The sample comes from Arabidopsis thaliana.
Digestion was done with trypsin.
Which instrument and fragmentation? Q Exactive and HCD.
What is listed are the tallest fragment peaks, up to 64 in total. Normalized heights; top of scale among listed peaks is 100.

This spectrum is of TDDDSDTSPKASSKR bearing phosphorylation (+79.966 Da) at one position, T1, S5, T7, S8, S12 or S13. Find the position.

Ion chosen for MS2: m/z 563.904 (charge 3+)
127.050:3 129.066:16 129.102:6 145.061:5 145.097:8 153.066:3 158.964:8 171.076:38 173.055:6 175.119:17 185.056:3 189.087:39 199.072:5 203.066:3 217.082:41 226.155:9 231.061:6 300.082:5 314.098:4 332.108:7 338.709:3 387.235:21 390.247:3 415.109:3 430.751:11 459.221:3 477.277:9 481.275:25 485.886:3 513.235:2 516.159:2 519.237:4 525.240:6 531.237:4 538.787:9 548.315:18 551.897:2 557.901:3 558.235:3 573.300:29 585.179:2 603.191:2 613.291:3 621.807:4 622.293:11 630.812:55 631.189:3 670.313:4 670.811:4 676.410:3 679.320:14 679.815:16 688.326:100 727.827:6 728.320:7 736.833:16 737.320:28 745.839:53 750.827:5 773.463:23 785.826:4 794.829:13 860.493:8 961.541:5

S5 fits y9^2 at 481.275, y10^2 at 538.787 and y9 at 961.541; the alternative, T7, fails to. The ions y8^2 at 430.751, y9^2 at 481.275 and y10^2 at 538.787 fit S5 and not S8. The site that agrees with b2 at 217.082, y13^2 at 737.320 and y14^2 at 794.829 is S5 and not T1. Answer: S5 (TDDDS(ph)DTSPKASSKR).

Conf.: firm
Identified fragments: y1 = 175.119, a2 = 189.087, b2-H2O = 199.072, internal DD-CO = 203.066, b2 = 217.082, internal PK = 226.155, internal DD = 231.061, b3-H2O = 314.098, b3 = 332.108, y6^2 = 338.709, y7^2 = 387.235, y3 = 390.247, y8^2 = 430.751, y4 = 477.277, y9^2 = 481.275, b5-H3PO4 = 516.159, y10^2 = 538.787, y5 = 548.315, precursor-H2O^3 = 557.901, precursor-H2O^3 13C = 558.235, y11-H3PO4^2 = 573.300, y11^2 = 622.293, y12-H3PO4^2 = 630.812, b6-H3PO4 = 631.189, y6 = 676.410, y13-H3PO4^2 = 688.326, y13^2 = 737.320, y14-H3PO4^2 = 745.839, y7 = 773.463, y14-H2O^2 = 785.826, y14^2 = 794.829, y8 = 860.493, y9 = 961.541